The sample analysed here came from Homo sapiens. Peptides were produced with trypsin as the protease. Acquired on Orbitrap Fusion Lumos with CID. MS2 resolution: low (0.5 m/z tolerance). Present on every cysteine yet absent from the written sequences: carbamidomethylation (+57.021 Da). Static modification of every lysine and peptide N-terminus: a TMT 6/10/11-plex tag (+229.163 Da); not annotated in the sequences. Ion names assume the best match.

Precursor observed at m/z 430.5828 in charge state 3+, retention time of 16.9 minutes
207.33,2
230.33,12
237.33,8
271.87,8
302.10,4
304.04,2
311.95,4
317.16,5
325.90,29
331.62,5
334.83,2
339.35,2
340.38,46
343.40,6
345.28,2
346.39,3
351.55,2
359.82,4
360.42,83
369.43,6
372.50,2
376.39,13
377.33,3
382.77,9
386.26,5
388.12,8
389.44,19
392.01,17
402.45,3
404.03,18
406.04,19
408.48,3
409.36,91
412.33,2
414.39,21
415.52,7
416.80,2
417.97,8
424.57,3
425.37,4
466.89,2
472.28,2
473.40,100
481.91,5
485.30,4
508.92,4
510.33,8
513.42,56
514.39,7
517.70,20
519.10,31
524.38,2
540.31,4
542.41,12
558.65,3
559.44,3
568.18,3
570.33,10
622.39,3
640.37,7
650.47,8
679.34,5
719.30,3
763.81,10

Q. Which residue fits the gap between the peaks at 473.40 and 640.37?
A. The spacing of 166.97 matches serine (S) with phosphorylation, whose residue mass is 167.00.

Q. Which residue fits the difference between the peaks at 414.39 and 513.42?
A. Delta = 99.03; match: valine (V) (residue mass 99.07).

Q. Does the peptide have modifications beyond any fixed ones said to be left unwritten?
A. Yes. Mods: phosphorylation on S5.

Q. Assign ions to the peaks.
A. {"y1": 376.39, "y2": 473.40, "y3": 640.37, "y4^2": 389.44, "b1": 343.40, "b2": 414.39, "b3": 513.42, "b4": 650.47, "b4^2": 325.90, "b5^2": 409.36, "y3-H3PO4": 542.41, "y3-H2O": 622.39, "y3-H3PO4^2": 271.87, "y4-H3PO4^2": 340.38, "b5-H3PO4^2": 360.42, "y1 iso1": 377.33, "b2 iso1": 415.52, "b3 iso1": 514.39}

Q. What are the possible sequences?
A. IAVHS[Phospho]PK
Estimated confidence: 0.99

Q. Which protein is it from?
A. DNA helicase MCM9 (MCM9, Q9NXL9), residues 948 to 954.

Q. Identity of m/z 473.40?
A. What appears at m/z 473.40 is y2, namely the last 2 residues (PK), charge 1+.

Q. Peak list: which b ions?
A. b1, b2, b3, b4 and b5.